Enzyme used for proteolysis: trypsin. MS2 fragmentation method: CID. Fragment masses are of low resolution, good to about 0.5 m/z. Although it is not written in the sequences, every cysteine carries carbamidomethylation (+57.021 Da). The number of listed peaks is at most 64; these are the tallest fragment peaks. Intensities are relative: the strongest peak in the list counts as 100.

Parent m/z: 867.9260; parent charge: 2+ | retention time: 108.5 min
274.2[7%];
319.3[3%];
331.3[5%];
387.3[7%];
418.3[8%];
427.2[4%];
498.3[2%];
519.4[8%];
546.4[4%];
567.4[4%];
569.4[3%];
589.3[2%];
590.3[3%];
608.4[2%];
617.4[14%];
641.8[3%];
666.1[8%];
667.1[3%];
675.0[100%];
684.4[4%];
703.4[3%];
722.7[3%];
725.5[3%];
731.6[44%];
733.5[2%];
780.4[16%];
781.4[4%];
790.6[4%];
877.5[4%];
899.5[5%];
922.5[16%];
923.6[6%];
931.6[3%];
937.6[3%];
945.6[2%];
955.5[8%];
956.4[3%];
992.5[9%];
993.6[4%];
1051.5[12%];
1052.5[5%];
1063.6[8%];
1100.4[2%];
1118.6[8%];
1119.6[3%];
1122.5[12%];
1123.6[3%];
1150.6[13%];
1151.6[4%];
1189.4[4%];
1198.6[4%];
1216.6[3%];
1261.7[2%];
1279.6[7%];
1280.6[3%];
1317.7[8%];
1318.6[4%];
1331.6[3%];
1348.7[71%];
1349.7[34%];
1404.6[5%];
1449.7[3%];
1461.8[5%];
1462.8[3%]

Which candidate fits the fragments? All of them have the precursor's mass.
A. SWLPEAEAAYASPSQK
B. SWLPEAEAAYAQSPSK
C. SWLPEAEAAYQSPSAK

Candidate B, SWLPEAEAAYAQSPSK. Compare the matched b and y ions: 16 for A, 20 for B and 14 for C.

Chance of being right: 0.99
Labelled peaks: {"y13++": 675.0, "y13": 1348.7, "y14++": 731.6, "y13 isotope": 1349.7, "y7": 780.4, "y9": 922.5, "y6": 617.4, "y10": 1051.5, "y11": 1122.5, "y4": 418.3, "y13-H2O++": 666.1, "b10": 1118.6, "b12": 1317.7, "b9": 955.5, "b2": 274.2, "b3": 387.3, "y9 isotope": 923.6, "y3": 331.3, "b13": 1404.6, "y14": 1461.8, "y10 isotope": 1052.5, "b6": 684.4, "y7 isotope": 781.4, "y5": 546.4, "b12 isotope": 1318.6, "b9-H2O": 937.6, "b10 isotope": 1119.6, "b9 isotope": 956.4, "y14 isotope": 1462.8, "y11 isotope": 1123.6, "y13-NH3": 1331.6}